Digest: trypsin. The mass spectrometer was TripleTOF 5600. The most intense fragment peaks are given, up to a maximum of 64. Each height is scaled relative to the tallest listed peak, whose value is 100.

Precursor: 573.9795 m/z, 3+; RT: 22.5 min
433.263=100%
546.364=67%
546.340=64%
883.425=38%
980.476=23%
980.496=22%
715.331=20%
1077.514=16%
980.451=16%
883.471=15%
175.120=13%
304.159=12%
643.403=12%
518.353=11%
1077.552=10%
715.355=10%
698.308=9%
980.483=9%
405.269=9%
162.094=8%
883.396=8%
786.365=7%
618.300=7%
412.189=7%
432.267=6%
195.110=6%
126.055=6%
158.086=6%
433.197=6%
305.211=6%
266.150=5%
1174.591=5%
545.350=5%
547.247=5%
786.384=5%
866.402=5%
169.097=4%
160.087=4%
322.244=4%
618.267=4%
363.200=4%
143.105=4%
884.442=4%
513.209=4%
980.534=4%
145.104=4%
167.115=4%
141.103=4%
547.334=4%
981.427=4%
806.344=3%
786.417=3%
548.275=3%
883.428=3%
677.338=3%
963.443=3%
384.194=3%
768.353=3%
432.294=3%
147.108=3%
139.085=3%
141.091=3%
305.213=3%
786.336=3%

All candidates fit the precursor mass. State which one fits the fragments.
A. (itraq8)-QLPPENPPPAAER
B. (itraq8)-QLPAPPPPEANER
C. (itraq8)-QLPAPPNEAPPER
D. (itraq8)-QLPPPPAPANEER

(itraq8)-QLPPPPAPANEER, listed as D. The counts of b and y ions that match are 8 for A, 8 for B, 7 for C and 13 for D.

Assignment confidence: firm, 99%
Fragment matches: int. PP-CO = 167.115 | int. PA = 169.097 | y(1) = 175.120 | int. PP = 195.110 | int. PPA = 266.150 | y(2) = 304.159 | tag ion = 305.211 | int. PPPA = 363.200 | a(1) = 405.269 | y(3) = 433.197 | b(1) = 433.263 | a(2) = 518.353 | b(2) = 546.364 | y(4) = 547.247 | int. PPAPAN = 548.275 | b(3) = 643.403 | y(6)-NH3 = 698.308 | y(6) = 715.331 | y(7)-H2O = 768.353 | y(7) = 786.365 | y(8)-NH3 = 866.402 | y(8) = 883.428 | y(9)-NH3 = 963.443 | y(9) = 980.483 | y(10) = 1077.514 | y(11) = 1174.591